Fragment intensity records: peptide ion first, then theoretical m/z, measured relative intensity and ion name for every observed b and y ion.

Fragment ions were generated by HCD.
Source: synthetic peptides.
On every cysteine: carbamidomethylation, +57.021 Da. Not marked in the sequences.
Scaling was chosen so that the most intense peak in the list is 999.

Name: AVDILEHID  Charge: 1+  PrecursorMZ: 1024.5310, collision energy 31
- (286.140 559) (b3)
- (384.188 999) (y3)
- (399.224 420) (b4)
- (512.308 200) (b5)
- (513.230 290) (y4)
- (626.314 170) (y5)
- (641.350 320) (b6)
- (739.398 120) (y6)
- (778.409 839) (b7)
- (854.425 70) (y7)
- (891.493 390) (b8)

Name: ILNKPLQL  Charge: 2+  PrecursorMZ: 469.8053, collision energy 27
- (132.102 130) (y1)
- (227.175 160) (b2)
- (260.160 80) (y2)
- (341.218 20) (b3)
- (404.258 10) (b7(2+))
- (413.263 20) (y7(2+))
- (470.297 999) (y4)
- (598.392 40) (y5)
- (679.450 40) (b6)
- (712.435 529) (y6)
- (807.509 60) (b7)
- (825.519 200) (y7)

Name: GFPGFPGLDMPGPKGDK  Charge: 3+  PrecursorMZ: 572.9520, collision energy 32
- (147.113 60) (y1)
- (205.097 60) (b2)
- (302.150 270) (b3)
- (319.161 40) (y3)
- (349.695 180) (y7(2+))
- (359.171 30) (b4)
- (415.215 90) (y8(2+))
- (506.240 30) (b5)
- (529.271 20) (y10(2+))
- (544.309 50) (y5)
- (557.782 80) (y11(2+))
- (601.330 90) (y6)
- (606.308 999) (y12(2+))
- (679.842 130) (y13(2+))
- (698.383 490) (y7)
- (708.353 90) (y14(2+))
- (756.879 200) (y15(2+))
- (829.424 130) (y8)
- (830.414 40) (y16(2+))
- (944.451 100) (y9)
- (1057.535 20) (y10)
- (1114.556 60) (y11)
- (1211.609 140) (y12)

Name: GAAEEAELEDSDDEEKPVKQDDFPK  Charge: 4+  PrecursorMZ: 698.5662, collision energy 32
- (129.066 629) (b2)
- (147.113 60) (y1)
- (200.103 460) (b3)
- (244.166 569) (y2)
- (329.146 200) (b4)
- (391.234 430) (y3)
- (439.224 40) (y7(2+))
- (458.188 90) (b5)
- (506.261 240) (y4)
- (525.595 30) (y13(3+))
- (529.225 70) (b6)
- (537.285 170) (y9(2+))
- (563.937 30) (y14(3+))
- (592.948 100) (y15(3+))
- (601.332 120) (y10(2+))
- (621.288 90) (y5)
- (631.290 110) (y16(3+))
- (658.268 110) (b7)
- (665.854 70) (y11(2+))
- (674.304 50) (y17(3+))
- (711.999 160) (y18(3+))
- (724.326 10) (b20(3+))
- (730.375 160) (y12(2+))
- (749.346 300) (y6)
- (755.013 30) (y19(3+))
- (771.352 40) (b8)
- (778.692 40) (y20(3+))
- (787.888 300) (y13(2+))
- (821.706 20) (y21(3+))
- (845.402 260) (y14(2+))
- (877.441 110) (y7)
- (888.400 20) (y23(3+))
- (888.918 509) (y15(2+))
- (900.395 30) (b9)
- (946.431 999) (y16(2+))
- (976.510 20) (y8)
- (1010.953 809) (y17(2+))
- (1015.421 20) (b10)
- (1067.495 460) (y18(2+))
- (1073.563 490) (y9)
- (1132.016 150) (y19(2+))
- (1167.535 110) (y20(2+))
- (1201.658 70) (y10)
- (1232.056 30) (y21(2+))
- (1330.700 30) (y11)
- (1459.743 30) (y12)

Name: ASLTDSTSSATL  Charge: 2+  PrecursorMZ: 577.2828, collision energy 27
- (132.102 809) (y1)
- (159.076 170) (b2)
- (233.150 999) (y2)
- (272.160 70) (b3)
- (304.187 100) (y3)
- (373.208 230) (b4)
- (478.251 60) (y5)
- (488.235 80) (b5)
- (575.267 80) (b6)
- (763.347 320) (b8)
- (850.379 60) (b9)
- (921.416 120) (b10)
- (1022.464 150) (b11)

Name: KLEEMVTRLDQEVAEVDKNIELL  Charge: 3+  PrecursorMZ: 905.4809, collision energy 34
- (132.102 375) (y1)
- (242.186 437) (b2)
- (245.186 531) (y2)
- (371.229 281) (b3)
- (374.229 62) (y3)
- (472.277 31) (y8(2+))
- (494.268 94) (b8(2+))
- (500.271 250) (b4)
- (550.810 62) (b9(2+))
- (572.316 31) (y10(2+))
- (608.324 562) (b10(2+))
- (631.312 125) (b5)
- (672.353 281) (b11(2+))
- (729.451 94) (y6)
- (730.380 156) (b6)
- (736.874 999) (b12(2+))
- (786.409 999) (b13(2+))
- (821.927 655) (b14(2+))
- (844.477 156) (y7)
- (864.457 62) (y15(2+))
- (886.448 937) (b15(2+))
- (935.983 406) (b16(2+))
- (943.546 94) (y8)
- (987.529 62) (b8)
- (993.496 593) (b17(2+))
- (1057.544 125) (b18(2+))
- (1072.589 62) (y9)
- (1108.086 62) (y19(2+))
- (1114.565 187) (b19(2+))
- (1143.626 94) (y10)
- (1171.107 94) (b20(2+))
- (1172.607 125) (y20(2+))
- (1215.640 156) (b10)
- (1235.628 125) (b21(2+))
- (1237.128 125) (y21(2+))

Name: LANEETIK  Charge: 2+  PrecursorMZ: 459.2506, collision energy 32
- (147.113 120) (y1)
- (185.128 340) (b2)
- (260.197 90) (y2)
- (299.171 30) (b3)
- (361.245 170) (y3)
- (402.709 20) (y7(2+))
- (490.287 140) (y4)
- (619.330 150) (y5)
- (658.304 20) (b6)
- (733.373 999) (y6)
- (804.410 919) (y7)

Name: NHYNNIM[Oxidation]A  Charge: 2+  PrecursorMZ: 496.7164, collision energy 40
- (237.090 260) (y2)
- (252.109 969) (b2)
- (415.172 480) (b3)
- (529.215 290) (b4)
- (643.258 999) (b5)

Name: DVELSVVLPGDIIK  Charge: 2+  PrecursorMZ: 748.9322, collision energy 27
- (147.113 30) (y1)
- (215.103 340) (b2)
- (260.197 30) (y2)
- (344.145 689) (b3)
- (373.281 30) (y3)
- (457.229 220) (b4)
- (488.308 20) (y4)
- (544.261 140) (b5)
- (642.382 999) (y6)
- (742.398 130) (b7)
- (755.466 519) (y7)
- (854.535 789) (y8)
- (953.603 280) (y9)
- (1040.635 509) (y10)
- (1153.719 120) (y11)
- (1282.762 40) (y12)

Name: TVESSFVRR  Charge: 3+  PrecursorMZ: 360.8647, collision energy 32
- (175.119 929) (y1)
- (201.123 180) (b2)
- (289.182 50) (y4(2+))
- (331.220 20) (y2)
- (332.698 100) (y5(2+))
- (376.214 579) (y6(2+))
- (430.288 40) (y3)
- (440.735 999) (y7(2+))
- (490.270 250) (y8(2+))
- (664.389 60) (y5)
- (751.421 80) (y6)